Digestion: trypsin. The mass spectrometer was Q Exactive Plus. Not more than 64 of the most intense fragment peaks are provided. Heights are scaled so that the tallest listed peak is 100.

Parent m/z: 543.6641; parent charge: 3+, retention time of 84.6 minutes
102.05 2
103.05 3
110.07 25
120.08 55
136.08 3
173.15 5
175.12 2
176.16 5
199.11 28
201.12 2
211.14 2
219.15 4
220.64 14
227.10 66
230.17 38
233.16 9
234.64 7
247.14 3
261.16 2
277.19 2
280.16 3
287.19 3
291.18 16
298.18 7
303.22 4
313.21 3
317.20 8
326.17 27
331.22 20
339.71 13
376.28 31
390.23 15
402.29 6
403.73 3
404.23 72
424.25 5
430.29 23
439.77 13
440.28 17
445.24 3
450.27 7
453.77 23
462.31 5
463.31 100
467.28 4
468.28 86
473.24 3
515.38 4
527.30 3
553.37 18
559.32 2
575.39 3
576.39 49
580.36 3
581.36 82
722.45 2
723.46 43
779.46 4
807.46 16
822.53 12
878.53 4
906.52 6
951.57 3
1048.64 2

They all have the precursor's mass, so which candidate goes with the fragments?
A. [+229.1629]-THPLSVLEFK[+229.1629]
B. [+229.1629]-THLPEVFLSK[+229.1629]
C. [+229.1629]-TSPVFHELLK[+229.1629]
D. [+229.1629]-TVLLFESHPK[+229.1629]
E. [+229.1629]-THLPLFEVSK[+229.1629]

B, namely [+229.1629]-THLPEVFLSK[+229.1629].

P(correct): 99%
Labelled peaks: 463.31 = y2; 468.28 = b2; 581.36 = b3; 404.23 = b5(2+); 227.10 = int(PE); 120.08 = Imm-F; 576.39 = y3; 723.46 = y4; 230.17 = tag ion; 376.28 = y1; 199.11 = int(PE-CO); 326.17 = int(PEV); 110.07 = Imm-H; 453.77 = b6(2+); 331.22 = b1; 553.37 = a3; 440.28 = a2; 807.46 = b5; 291.18 = b3(2+); 339.71 = b4(2+); 822.53 = y5; 233.16 = int(FL-CO); 450.27 = b2-H2O; 234.64 = b2(2+); 906.52 = b6; 219.15 = int(VF-CO); 303.22 = a1; 779.46 = a5; 878.53 = a6; 247.14 = int(VF); 951.57 = y6; 473.24 = int(PEVF); 527.30 = b7(2+); 102.05 = Imm-E; 211.14 = int(LP); 201.12 = int(LS); 261.16 = int(FL)